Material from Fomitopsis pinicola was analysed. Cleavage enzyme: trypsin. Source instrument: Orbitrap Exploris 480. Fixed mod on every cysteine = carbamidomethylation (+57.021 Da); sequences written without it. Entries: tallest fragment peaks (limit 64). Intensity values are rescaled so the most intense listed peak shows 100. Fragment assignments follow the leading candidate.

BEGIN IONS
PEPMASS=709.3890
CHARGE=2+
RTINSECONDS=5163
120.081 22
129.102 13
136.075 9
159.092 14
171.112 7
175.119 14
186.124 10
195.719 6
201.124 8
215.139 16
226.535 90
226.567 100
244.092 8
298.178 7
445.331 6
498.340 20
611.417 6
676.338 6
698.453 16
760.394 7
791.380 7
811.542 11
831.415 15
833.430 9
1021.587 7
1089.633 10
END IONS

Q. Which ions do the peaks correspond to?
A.
175.12	y_1 +R
498.34	y_4 +PLL
611.42	y_5 +I
698.45	y_6 +S
811.54	y_7 +L
1089.63	y_9 +DY
136.08	imm(Y)

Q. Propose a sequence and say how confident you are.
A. AEQDYLSIPLLR
Certainty: confident, 99%
Competing matches: n/a

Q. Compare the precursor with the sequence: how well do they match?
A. Calculated m/z 709.3879 implies an error of +1.5 ppm.

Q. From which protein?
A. U4/U6 snRNA-associated-splicing factor PRP24 (FOMPIDRAFT_1024621, S8E4X2, Fomitopsis schrenkii), residues 90 to 101.

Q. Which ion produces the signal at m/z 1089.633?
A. m/z 1089.633 represents y_9, namely the last 9 residues (DYLSIPLLR), charge 1+.